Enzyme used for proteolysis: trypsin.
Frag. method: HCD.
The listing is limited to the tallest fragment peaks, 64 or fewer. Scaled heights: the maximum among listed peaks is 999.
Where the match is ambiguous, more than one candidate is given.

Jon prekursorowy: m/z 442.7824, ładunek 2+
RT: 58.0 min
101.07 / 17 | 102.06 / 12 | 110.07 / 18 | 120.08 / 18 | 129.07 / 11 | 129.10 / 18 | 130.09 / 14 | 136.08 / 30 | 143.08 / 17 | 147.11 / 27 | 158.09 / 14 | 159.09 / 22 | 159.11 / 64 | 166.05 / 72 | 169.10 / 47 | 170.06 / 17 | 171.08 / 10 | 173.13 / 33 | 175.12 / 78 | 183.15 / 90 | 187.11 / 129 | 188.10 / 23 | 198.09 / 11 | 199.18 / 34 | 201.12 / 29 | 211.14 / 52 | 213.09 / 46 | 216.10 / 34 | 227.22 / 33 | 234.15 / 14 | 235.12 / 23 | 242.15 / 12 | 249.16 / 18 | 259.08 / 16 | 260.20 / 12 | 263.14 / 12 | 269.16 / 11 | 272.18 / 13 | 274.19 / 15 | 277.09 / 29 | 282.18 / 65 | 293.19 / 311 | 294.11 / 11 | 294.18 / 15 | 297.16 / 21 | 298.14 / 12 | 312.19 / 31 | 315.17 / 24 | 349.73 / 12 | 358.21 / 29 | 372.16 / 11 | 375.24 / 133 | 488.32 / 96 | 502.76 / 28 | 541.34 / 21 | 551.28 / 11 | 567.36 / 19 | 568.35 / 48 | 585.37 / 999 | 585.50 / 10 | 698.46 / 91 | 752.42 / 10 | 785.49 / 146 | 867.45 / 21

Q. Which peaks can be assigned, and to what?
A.
- 175.12: y1
- 274.19: y2
- 375.24: y3
- 488.32: y4
- 585.37: y5
- 293.19: y5++
- 698.46: y6
- 349.73: y6++
- 785.49: y7
- 187.11: b2
- 158.09: y1-NH3
- 358.21: y3-NH3
- 567.36: y5-H2O
- 568.35: y5-NH3
- 169.10: b2-H2O
- 282.18: b3-H2O
- 159.11: a2
- 173.13: int. SI-CO
- 183.15: int. IP-CO
- 201.12: int. SI
- 211.14: int. IP
- 294.18: int. PIT-H2O
- 312.19: int. PIT

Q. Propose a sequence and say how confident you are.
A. VSIPITVR [almost certain]